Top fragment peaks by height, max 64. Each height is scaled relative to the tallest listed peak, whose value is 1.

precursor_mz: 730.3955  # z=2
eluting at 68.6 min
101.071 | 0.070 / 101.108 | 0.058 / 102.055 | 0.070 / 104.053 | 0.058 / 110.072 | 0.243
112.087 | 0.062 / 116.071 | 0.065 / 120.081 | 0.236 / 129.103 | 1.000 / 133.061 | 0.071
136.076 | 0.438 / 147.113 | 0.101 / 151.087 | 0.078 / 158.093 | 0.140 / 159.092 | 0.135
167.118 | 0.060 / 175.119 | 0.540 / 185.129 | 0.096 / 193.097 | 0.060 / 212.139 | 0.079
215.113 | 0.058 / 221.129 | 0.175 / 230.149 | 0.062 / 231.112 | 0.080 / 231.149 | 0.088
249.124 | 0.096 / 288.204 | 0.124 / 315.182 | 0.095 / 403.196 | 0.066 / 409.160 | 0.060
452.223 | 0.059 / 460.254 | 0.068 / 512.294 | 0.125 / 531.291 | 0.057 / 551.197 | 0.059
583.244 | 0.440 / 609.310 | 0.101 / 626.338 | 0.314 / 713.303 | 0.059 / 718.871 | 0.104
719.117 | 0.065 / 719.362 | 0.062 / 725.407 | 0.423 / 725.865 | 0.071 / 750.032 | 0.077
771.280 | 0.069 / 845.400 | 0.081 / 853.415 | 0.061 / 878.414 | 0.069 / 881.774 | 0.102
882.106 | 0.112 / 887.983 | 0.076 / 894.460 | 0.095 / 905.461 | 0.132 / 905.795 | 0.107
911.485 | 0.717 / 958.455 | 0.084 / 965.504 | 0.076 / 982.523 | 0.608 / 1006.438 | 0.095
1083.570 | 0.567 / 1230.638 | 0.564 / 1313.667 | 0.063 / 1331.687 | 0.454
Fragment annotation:
y1: 175.119
y2: 288.204
y4: 512.294
y5: 626.338
y6: 725.407
y7: 911.485
y8: 982.523
y9: 1083.570
y10: 1230.638
y11: 1331.687
b2: 230.149
y1-17: 158.093
y5-17: 609.310
y7-17: 894.460
y8-17: 965.504
y11-18: 1313.667
b2-18: 212.139
b4-18: 460.254
b5-18: 531.291
a1: 101.108
int. TF-28: 221.129
int. TF-18: 231.112
int. TF: 249.124
int. NSHL: 452.223
imm H: 110.072
imm R-17: 112.087
imm F: 120.081
imm W: 159.092
Assignment: KTFTAWVNSHLR (99%)
Modifications: none; Error: +2.2 ppm; Matched intensity: 59%; Cleavages seen: 10 of 11; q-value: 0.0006; Measured neutral mass: 1458.776 Da; Order taken from the database: S9-H10

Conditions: Conditions of this sample: organism: Pleuromamma xiphias; material: whole body (single copepod); setting: open ocean, subtropical Atlantic, plankton tow. Digestion of the proteins employed trypsin. MS2 spectra: HCD, acquired on Q Exactive.